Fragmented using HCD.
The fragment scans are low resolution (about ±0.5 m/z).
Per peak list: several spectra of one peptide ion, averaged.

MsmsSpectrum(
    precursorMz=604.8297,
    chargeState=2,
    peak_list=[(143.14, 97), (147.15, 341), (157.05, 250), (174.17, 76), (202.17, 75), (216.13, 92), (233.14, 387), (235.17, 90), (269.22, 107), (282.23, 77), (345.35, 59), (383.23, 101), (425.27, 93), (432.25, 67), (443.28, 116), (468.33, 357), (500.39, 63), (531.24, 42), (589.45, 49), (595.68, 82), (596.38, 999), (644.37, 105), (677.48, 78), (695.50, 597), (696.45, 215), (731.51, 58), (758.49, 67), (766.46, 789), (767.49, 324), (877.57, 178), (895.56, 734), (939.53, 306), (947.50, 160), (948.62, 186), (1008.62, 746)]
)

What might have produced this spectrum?
  SILEAVGAFSSK [99%]

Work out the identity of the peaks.
147.15 is y1; 216.13 is y2-H2O; 425.27 is b4-H2O; 443.28 is b4; 468.33 is y4; 595.68 is prec-H2O^2+; 596.38 is y6; 677.48 is y7-H2O; 695.50 is y7; 696.45 is y7 iso1; 766.46 is y8; 767.49 is y8 iso1; 877.57 is y9-H2O; 895.56 is y9; 947.50 is a10; 1008.62 is y10

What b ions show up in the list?
b4.